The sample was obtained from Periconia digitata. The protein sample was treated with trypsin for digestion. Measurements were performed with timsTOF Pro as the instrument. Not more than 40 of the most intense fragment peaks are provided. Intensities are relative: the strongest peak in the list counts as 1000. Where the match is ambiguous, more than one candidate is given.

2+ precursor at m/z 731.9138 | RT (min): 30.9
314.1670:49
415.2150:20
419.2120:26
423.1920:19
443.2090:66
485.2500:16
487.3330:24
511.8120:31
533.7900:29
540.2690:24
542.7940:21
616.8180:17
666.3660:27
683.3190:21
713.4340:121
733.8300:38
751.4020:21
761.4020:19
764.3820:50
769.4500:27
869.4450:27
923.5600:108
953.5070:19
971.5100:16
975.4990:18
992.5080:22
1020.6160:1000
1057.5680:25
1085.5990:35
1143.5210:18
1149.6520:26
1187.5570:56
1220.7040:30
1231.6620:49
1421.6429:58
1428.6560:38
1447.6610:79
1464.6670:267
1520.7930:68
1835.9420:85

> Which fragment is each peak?
713.4340 y6, 923.5600 y8, 1020.6160 y9, 1149.6520 y10, 1220.7040 y11, 314.1670 b3, 443.2090 b4, 540.2690 b5, 975.4990 b9, 666.3660 y12-H2O^2, 415.2150 a4

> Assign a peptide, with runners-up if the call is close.
LEAEPPLPQTLVR
Match confidence: 99%
Not ruled out: n/a

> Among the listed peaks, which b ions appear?
b3, b4, b5 and b9.

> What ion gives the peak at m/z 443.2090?
m/z 443.2090: b4, the first 4 residues (LEAE), charge 1+.

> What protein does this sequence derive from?
DASH complex subunit DAD2 (PDIGIT_LOCUS11519, A0A9W4XUR2), residues 110 to 122.